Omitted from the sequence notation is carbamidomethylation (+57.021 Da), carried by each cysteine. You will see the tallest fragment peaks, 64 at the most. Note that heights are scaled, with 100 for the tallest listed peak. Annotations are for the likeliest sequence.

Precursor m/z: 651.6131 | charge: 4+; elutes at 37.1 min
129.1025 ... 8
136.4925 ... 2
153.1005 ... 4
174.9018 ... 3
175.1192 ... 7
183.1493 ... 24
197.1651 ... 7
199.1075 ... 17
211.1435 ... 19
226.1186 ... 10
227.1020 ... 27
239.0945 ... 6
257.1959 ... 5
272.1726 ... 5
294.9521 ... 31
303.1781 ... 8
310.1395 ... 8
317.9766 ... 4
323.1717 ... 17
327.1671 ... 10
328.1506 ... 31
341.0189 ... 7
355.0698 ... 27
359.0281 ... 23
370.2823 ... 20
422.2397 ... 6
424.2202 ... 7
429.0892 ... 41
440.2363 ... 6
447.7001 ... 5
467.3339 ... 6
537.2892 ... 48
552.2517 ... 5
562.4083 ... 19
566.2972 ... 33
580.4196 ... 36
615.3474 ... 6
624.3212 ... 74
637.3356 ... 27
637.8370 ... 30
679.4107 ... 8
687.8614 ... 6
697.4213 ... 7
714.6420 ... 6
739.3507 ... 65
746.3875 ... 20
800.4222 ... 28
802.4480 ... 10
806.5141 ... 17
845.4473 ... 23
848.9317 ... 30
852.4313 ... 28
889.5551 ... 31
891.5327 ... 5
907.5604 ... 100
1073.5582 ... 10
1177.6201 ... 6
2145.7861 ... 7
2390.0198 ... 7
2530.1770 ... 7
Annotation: y1 +R at 175.1192, y2 +Q at 303.1781, y3 +H at 440.2363, y4 +P at 537.2892, y5 +S at 624.3212, y6 +D at 739.3507, y7 +L at 852.4313, y11 2+ at 637.3356, y12 2+ +T at 687.8614, y14 2+ +PQ at 800.4222, y15 3+ +P at 566.2972, b2 +KK at 257.1959, b2 2+ at 129.1025, b3 +I at 370.2823, b4 +P at 467.3339, b5 +I at 580.4196, b7 +PE at 806.5141, b8 +T at 907.5604, b5-H2O at 562.4083, b8-H2O at 889.5551, int(IP-CO) at 183.1493, int(TP) at 199.1075, int(IP) at 211.1435, int(PQ) at 226.1186, int(PE) at 227.1020, int(PET-H2O) at 310.1395, int(PPQ) at 323.1717, int(PQT) at 327.1671, int(PET) at 328.1506, int(PPQV) at 422.2397, int(TPPQ) at 424.2202, y11 2+ iso1 at 637.8370
Peptide candidates:
  KKIPIPETPPQTPPQVLDSPHQR | almost certain
Modifications: none | Elemental formula: C117H191N33O34 | Precursor error: +0.1 ppm | Species: Homo sapiens | Stretches of unproven order: P6-E7, P10-Q11, P13-V16

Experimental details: Source organism: Homo sapiens. Fragmentation method: HCD.